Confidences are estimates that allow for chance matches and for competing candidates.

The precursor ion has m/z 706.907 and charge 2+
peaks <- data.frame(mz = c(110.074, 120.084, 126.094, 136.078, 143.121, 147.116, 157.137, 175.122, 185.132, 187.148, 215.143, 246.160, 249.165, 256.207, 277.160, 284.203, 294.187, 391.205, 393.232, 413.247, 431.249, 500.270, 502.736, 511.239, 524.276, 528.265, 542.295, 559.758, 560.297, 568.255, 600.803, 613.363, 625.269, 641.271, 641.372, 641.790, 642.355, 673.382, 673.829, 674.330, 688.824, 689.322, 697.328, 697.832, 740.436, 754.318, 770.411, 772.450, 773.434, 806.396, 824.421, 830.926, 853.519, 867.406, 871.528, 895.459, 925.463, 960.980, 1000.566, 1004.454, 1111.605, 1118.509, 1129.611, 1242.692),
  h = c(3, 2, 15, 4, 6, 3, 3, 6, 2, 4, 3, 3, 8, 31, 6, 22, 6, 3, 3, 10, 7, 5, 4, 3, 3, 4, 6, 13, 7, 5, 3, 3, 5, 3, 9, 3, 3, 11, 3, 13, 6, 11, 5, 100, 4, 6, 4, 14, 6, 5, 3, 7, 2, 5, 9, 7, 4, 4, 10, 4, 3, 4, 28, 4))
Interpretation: [Acetyl]-KLEEVVQILGDK
Est. probability: 85%
Next best: K[Acetyl]LEEVVQILGDK (15%)
The doubt is over which residue is modified.
Modifications: acetylation on the N-terminus | Protein match: Inosine triphosphate pyrophosphatase (ITPA, Q9BY32) | Observed mass: 1411.799 Da | Residues whose order the peaks leave open: Q7-D11
Fragment ions for the leading candidate: 147.12 y1 | 673.38 y6 | 772.45 y7 | 871.53 y8 | 1000.57 y9 | 1129.61 y10 | 1242.69 y11 | 413.25 b3 | 853.52 y8-H2O | 1111.61 y10-H2O | 524.28 b4-H2O | 256.21 a2

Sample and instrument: The sample was taken from Homo sapiens. The sample was digested using trypsin. The fragments were produced by HCD.